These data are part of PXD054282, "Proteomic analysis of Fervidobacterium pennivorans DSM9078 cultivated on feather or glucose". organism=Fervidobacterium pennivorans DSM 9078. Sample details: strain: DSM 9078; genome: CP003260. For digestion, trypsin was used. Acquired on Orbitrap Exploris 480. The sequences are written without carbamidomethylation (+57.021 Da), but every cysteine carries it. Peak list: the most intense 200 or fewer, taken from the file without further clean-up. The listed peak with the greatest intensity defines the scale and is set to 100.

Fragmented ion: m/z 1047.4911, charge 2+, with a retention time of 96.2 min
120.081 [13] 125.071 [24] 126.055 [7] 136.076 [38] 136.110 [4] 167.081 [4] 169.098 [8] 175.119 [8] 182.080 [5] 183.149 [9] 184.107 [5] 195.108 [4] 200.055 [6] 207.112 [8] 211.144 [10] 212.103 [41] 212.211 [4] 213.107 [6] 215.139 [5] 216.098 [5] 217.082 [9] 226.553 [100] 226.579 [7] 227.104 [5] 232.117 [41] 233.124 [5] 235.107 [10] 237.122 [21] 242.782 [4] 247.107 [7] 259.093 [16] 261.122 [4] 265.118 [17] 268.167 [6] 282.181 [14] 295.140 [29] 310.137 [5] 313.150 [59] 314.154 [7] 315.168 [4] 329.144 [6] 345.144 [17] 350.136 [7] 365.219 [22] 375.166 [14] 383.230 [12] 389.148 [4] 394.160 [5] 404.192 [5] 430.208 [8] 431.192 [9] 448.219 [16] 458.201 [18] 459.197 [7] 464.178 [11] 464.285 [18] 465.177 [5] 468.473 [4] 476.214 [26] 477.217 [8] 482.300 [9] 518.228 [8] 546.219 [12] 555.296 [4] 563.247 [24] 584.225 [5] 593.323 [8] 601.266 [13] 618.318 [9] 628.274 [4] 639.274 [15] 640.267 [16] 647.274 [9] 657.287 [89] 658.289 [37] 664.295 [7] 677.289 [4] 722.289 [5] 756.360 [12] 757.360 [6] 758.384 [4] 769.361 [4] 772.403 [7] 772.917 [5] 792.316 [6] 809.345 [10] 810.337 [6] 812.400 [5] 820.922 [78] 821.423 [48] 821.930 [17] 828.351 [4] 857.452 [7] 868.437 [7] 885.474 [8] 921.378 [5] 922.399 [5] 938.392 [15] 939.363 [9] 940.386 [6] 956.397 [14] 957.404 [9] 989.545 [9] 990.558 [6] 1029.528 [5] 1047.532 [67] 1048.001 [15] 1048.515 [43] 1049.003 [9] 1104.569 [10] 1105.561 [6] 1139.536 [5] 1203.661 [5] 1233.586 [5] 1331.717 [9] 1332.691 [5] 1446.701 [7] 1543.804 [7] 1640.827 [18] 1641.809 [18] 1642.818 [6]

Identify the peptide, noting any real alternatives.
* SFDNVTYEPIATVPNTYY | confident, 99%

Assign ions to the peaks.
F immonium	120.081
Y immonium	136.076
y1	182.080
a2	207.112
b2	235.107
int(PIA)	282.181
int(PNT-H2O)	295.140
int(PNT)	313.150
int(PNT)+i	314.154
int(NVT)	315.168
int(DNV)	329.144
y2	345.144
b3	350.136
int(PIAT)	383.230
int(TYE)	394.160
b4	464.178
b4+i	465.177
int(FDNV)	476.214
int(FDNV)+i	477.217
int(PIATV)	482.300
b5-NH3	546.219
b5	563.247
y5-H2O	639.274
y5-NH3	640.267
b6-NH3	647.274
y5	657.287
y5+i	658.289
b6	664.295
y6	756.360
y6+i	757.360
b7-H2O	809.345
b7-NH3	810.337
b8-H2O	938.392
b8-NH3	939.363
b8	956.397
b8+i	957.404

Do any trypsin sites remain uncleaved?
Zero.